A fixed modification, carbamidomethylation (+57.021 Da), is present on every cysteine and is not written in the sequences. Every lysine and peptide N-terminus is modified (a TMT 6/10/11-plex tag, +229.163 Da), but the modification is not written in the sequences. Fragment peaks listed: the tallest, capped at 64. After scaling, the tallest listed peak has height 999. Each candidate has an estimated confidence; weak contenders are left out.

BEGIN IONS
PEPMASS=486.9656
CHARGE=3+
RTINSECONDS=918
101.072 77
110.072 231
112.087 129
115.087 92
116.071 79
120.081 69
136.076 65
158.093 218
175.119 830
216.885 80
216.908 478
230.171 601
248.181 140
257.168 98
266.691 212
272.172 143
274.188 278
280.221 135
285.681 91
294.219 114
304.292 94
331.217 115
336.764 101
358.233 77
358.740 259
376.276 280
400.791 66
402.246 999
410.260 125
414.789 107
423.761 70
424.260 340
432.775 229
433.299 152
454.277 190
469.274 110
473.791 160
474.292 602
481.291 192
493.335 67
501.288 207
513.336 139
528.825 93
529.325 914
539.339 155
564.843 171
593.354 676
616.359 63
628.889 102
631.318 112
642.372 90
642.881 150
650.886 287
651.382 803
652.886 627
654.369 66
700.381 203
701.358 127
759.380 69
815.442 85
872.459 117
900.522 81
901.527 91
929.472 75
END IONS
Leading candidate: KIQNDAGVR (firm, 99%)
Mods: only the fixed ones
Formula: C57[13C]8H113N17[15N]2O18
Calculated monoisotopic mass: 1457.8720 Da
Bond coverage: 7 of 8
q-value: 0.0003
Observed mass: 1457.875 Da
Order not fixed by the main ion series: N4-D5
Ions assigned:
| m/z | ion |
|---|---|
| 402.246 | y4 |
| 529.325 | b5(2+) |
| 175.119 | y1 |
| 593.354 | b7(2+) |
| 230.171 | cleaved tag |
| 274.188 | y2 |
| 158.093 | y1-17 |
| 481.291 | precursor-17(3+) |
| 564.843 | b6(2+) |
| 112.087 | R-17 immonium |
| 872.459 | y8 |
| 294.219 | b1(2+) |
| 631.318 | y6 |
| 414.789 | b3(2+) |
| 101.072 | Q immonium |
| 759.380 | y7 |

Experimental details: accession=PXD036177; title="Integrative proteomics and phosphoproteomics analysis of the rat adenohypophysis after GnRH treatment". The sample was taken from Rattus norvegicus. Conditions of this sample: material: adenohypophysis; multiplexed conditions: negative control and GnRH (gonadorelin) treated. Digestion protease: trypsin. For these measurements the instrument was Q Exactive HF and fragmentation was done by HCD.